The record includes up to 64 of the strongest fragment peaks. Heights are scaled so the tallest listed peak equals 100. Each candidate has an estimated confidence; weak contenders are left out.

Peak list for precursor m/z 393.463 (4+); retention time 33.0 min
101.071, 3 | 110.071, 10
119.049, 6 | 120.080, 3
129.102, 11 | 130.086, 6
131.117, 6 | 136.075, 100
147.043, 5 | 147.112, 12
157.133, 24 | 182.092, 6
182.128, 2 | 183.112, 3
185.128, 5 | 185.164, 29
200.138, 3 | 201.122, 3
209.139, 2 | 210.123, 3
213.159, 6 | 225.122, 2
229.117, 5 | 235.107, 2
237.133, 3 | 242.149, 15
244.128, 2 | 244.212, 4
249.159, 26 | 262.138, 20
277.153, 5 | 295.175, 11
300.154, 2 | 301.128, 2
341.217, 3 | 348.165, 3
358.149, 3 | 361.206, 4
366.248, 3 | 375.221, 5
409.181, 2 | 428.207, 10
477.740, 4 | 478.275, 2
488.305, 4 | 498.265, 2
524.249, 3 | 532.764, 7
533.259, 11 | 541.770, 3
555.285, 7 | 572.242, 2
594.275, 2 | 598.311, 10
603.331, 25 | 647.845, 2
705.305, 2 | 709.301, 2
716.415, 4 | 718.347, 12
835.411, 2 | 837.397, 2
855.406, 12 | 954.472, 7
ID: YLVLQVHYGHVDK
Confidence: 0.99
Modifications: none; Molecular formula: C74H111N19O19; Calculated mass: 1569.8304 Da; Share of listed intensity explained: 70%; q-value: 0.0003; From protein: Peptidyl-glycine alpha-amidating monooxygenase B-like isoform X1 (LOC116290559, A0A6P8HEP5); Position in protein: 157-169; Precursor neutral mass: 1569.823 Da; Order not shown by the fragments: Y1-L2
Peak identities:
136.075,imm Y
185.164,internal LV-28
249.159,a2
262.138,y2
242.149,internal LQ
718.347,y6
147.112,y1
855.406,y7
129.102,y1-18
533.259,y9-17^2
598.311,y10^2
110.071,imm H
428.207,y7^2
532.764,y9-18^2
954.472,y8
555.285,y5
130.086,y1-17
213.159,internal LV
277.153,b2
477.740,y8^2
361.206,y3
541.770,y9^2
237.133,internal VH
341.217,internal VLQ
358.149,internal HYG
101.071,imm Q
209.139,internal VH-28
647.845,y11^2
244.128,y2-18
498.265,y4
478.275,internal LQVH
837.397,y7-18
409.181,internal GHVD
301.128,internal HY

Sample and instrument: Species sampled: Actinia fragacea. enzyme=trypsin. Mass spectrometer: Q Exactive HF. Fragmentation method: HCD.